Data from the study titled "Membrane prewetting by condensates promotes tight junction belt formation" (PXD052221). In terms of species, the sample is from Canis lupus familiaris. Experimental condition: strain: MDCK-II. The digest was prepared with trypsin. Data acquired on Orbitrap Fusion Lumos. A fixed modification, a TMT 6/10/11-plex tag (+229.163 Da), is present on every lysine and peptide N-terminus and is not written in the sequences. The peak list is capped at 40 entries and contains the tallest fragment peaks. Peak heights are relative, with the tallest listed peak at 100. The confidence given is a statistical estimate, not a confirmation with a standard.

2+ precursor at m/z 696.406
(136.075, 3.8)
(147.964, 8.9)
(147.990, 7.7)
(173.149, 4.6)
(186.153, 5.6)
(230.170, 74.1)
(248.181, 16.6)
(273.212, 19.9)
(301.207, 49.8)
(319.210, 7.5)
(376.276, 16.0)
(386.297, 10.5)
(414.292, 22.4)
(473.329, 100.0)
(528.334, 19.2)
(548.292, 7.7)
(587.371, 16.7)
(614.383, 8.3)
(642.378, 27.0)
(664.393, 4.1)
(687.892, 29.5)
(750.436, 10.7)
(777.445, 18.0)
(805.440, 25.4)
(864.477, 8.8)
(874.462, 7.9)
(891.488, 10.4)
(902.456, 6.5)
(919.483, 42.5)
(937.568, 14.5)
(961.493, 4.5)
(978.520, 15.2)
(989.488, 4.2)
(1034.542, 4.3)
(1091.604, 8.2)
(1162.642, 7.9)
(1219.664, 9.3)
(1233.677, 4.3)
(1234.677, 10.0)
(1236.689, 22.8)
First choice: AINNYNPK
Confidence: almost certain, 99%
Mods: only the fixed ones; Calculated monoisotopic mass: 1390.7974 Da; Backbone bonds with an ion: 7 of 7; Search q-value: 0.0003; Order taken from the database: none
Fragment annotation: 376.276 is y1; 473.329 is y2; 587.371 is y3; 750.436 is y4; 864.477 is y5; 978.520 is y6; 1091.604 is y7; 301.207 is b1; 414.292 is b2; 528.334 is b3; 642.378 is b4; 805.440 is b5; 919.483 is b6; 961.493 is y6-NH3; 902.456 is b6-NH3; 273.212 is a1; 386.297 is a2; 614.383 is a4; 777.445 is a5; 891.488 is a6; 687.892 is precursor-NH3 2+; 136.075 is imm. Y; 230.170 is tag ion